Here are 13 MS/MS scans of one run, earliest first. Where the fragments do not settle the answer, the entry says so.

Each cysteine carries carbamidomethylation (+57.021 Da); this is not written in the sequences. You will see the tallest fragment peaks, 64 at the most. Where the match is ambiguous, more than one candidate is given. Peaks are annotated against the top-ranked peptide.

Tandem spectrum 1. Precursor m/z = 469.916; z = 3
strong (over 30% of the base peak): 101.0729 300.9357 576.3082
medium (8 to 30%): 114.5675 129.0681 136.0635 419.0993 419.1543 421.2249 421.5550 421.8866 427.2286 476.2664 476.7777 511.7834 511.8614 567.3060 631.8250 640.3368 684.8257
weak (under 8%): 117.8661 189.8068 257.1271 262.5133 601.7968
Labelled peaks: 476.2664 -> y8(2+), 511.7834 -> y9(2+) +A, 576.3082 -> y10(2+) +E, 640.3368 -> y11(2+) +Q, 427.2286 -> y11(3+), 129.0681 -> b2 +GA, 257.1271 -> b3 +Q, 567.3060 -> y10-H2O(2+), 631.8250 -> y11-NH3(2+), 101.0729 -> a2
Plausible peptides:
- GAQEAHEAVRPSR (prob. 90%)

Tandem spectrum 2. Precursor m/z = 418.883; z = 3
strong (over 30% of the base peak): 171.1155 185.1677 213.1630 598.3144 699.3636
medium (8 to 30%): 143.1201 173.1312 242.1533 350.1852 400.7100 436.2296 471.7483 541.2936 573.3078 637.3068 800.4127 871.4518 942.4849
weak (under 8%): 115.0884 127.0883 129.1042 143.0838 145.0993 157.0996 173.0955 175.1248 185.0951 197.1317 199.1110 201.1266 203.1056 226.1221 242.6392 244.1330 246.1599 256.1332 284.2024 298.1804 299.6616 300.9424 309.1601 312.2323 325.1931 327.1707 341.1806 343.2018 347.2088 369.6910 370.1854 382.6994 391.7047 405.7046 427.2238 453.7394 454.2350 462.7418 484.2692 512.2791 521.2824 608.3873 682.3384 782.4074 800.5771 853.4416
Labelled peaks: no assignments
Plausible peptides: no peptide assigned

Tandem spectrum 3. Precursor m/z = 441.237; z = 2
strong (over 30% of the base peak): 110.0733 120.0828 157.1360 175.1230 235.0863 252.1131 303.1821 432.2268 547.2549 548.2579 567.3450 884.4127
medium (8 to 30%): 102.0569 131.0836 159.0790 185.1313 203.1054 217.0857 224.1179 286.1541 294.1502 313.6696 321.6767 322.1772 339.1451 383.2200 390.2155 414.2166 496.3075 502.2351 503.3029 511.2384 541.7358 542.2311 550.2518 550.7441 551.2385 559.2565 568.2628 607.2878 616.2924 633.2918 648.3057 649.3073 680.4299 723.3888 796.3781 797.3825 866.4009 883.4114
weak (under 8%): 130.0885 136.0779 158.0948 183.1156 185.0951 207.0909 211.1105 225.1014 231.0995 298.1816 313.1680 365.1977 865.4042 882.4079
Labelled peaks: 175.1230 -> y1 +R, 303.1821 -> y2 +Q, 390.2155 -> y3 +S, 503.3029 -> y4 +L, 723.3888 -> y6 +GY, 159.0790 -> b2 +SA, 158.0948 -> y1-NH3, 286.1541 -> y2-NH3, 131.0836 -> a2, 432.2268 -> parent-H2O(2+), 136.0779 -> Y immonium
Plausible peptides:
- SAGYLSQR (prob. 70%)
Probably co-isolated: TTIAIAHR/2 at m/z 441.77, with 203.1054 -> b2, 383.2200 -> y3, 496.3075 -> y4, 567.3450 -> y5, 680.4299 -> y6

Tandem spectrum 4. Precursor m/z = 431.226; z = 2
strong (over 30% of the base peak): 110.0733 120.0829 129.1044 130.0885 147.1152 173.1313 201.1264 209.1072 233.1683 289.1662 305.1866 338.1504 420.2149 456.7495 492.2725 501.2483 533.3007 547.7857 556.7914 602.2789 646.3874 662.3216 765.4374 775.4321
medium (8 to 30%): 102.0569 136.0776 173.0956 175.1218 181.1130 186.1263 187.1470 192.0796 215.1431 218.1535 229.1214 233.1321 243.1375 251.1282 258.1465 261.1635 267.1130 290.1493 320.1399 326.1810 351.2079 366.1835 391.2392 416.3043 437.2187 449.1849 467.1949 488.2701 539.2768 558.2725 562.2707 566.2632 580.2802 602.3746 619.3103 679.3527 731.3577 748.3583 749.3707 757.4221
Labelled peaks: 147.1152 -> y1 +K, 351.2079 -> y3 +GF, 488.2701 -> y4 +H, 619.3103 -> y5 +M, 748.3583 -> y6 +E, 243.1375 -> b2 +LE, 129.1044 -> y1-H2O, 130.0885 -> y1-NH3, 602.2789 -> y5-NH3, 215.1431 -> a2, 102.0569 -> E immonium, 110.0733 -> H immonium, 120.0829 -> F immonium
Plausible peptides:
- LEMHGFK (prob. 90%)

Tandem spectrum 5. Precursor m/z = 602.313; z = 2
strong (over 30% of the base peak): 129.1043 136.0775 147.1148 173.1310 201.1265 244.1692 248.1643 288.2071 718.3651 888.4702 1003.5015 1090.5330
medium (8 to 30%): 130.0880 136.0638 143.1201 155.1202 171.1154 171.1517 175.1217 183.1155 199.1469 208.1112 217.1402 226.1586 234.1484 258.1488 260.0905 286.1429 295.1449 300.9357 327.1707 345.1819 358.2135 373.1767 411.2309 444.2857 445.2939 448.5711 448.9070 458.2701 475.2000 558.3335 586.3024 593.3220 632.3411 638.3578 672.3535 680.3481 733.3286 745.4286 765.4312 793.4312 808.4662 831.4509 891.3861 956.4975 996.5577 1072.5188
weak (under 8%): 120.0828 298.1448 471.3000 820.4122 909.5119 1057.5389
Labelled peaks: no assignments
Plausible peptides: unassigned

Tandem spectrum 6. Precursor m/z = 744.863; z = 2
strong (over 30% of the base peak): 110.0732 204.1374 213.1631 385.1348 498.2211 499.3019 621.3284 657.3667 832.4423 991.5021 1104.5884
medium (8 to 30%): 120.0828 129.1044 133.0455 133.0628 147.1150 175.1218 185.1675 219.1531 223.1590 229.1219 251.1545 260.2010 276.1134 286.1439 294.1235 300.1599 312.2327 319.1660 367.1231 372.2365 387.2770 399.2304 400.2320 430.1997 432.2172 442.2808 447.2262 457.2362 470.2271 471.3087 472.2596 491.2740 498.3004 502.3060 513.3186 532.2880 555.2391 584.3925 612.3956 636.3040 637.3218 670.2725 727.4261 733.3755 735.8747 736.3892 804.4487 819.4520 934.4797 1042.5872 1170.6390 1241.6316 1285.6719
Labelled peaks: no assignments
Plausible peptides: not identified

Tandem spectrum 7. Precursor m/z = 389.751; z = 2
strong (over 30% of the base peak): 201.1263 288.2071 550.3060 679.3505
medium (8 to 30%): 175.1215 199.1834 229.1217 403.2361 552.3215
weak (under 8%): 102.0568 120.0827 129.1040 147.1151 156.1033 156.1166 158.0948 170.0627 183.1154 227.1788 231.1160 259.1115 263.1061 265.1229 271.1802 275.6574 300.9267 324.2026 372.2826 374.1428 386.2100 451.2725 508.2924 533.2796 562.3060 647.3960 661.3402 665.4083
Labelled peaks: no assignments
Plausible peptides: unassigned

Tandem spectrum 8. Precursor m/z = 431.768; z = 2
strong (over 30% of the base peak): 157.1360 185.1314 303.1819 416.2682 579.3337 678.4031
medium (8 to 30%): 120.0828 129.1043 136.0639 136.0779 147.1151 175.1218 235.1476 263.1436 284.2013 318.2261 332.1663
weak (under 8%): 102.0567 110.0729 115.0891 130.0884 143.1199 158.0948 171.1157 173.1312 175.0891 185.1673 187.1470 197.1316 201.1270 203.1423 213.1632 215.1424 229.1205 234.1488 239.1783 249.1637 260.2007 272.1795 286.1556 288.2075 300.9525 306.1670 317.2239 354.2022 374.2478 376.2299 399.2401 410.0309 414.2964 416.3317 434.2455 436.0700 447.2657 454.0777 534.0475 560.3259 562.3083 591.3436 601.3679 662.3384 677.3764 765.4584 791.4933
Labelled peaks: 175.1218 -> y1 +R, 303.1819 -> y3 +GA, 416.2682 -> y4 +L, 579.3337 -> y5 +Y, 678.4031 -> y6 +V, 791.4933 -> y7 +L, 185.1314 -> b2 +AL, 284.2013 -> b3 +V, 447.2657 -> b4 +Y, 158.0948 -> y1-NH3, 286.1556 -> y3-NH3, 399.2401 -> y4-NH3, 562.3083 -> y5-NH3, 157.1360 -> a2, 143.1199 -> LG-CO internal, 171.1157 -> LG internal, 185.1673 -> LV-CO internal, 213.1632 -> LV internal, 235.1476 -> VY-CO internal, 263.1436 -> VY internal, 376.2299 -> LVY internal, 136.0779 -> Y immonium
Plausible peptides:
- ALVYLGAR (prob. 85%)

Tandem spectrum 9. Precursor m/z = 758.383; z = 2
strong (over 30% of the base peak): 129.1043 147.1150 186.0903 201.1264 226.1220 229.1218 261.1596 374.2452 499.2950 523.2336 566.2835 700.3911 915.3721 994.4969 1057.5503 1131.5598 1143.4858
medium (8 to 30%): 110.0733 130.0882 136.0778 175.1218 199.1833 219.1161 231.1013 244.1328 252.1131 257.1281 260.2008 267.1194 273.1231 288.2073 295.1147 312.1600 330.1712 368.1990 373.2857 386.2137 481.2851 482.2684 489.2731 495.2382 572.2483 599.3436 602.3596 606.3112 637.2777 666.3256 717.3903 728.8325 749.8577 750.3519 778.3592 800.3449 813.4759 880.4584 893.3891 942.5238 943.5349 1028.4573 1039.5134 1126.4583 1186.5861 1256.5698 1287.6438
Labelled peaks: no assignments
Plausible peptides: no reliable match

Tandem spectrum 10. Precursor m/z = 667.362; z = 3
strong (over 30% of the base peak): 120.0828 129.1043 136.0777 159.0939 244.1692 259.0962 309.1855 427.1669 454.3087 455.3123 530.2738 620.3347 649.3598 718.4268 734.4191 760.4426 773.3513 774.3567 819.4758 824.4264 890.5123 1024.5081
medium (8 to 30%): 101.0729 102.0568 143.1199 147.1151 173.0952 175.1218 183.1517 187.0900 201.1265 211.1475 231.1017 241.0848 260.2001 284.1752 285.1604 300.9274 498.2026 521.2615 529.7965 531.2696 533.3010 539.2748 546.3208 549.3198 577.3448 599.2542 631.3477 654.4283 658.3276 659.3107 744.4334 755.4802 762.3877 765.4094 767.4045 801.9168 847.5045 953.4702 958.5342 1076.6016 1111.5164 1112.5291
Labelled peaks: no assignments
Plausible peptides: no peptide assigned

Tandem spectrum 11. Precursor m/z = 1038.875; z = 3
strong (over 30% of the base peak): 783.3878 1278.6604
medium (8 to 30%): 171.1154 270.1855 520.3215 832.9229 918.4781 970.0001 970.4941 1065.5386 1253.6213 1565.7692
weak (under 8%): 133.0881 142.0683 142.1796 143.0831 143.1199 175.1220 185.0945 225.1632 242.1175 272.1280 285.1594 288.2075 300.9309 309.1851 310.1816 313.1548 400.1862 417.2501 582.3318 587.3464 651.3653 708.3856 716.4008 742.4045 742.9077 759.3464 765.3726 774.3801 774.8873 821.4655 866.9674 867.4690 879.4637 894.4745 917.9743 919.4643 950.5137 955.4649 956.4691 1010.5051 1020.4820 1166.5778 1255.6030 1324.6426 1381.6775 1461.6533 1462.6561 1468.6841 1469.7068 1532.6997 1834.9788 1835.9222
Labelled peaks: no assignments
Plausible peptides: no confident match

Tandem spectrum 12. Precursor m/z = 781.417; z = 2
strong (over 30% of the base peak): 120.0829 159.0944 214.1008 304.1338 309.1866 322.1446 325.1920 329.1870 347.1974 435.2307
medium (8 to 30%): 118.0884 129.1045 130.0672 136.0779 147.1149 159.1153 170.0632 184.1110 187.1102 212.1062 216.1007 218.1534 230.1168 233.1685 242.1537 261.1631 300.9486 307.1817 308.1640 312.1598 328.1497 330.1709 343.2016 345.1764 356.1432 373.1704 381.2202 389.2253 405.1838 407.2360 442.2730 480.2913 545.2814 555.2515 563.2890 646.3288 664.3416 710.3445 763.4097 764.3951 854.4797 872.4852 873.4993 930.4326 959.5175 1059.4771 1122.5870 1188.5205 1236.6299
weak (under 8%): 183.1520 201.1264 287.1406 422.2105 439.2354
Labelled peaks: no assignments
Plausible peptides: no reliable match

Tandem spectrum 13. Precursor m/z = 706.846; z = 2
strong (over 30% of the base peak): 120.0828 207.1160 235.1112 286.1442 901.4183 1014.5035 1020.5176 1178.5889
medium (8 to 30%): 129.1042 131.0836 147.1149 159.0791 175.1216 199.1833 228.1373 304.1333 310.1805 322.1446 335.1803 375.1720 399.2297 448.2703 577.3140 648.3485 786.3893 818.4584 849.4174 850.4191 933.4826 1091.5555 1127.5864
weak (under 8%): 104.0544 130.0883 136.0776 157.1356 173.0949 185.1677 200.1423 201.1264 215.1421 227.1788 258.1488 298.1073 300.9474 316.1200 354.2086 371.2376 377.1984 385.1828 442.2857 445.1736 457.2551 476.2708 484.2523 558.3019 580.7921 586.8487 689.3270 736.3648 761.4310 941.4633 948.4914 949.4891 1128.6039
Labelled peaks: no assignments
Plausible peptides: none found

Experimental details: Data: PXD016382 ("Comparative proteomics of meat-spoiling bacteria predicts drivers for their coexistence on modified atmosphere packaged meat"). Experimental condition: material: bacterial cells; medium: meat simulation medium; time: exponential growth phase. The protease used was trypsin. Spectra were acquired by HCD fragmentation; the instrument was Q Exactive HF-X.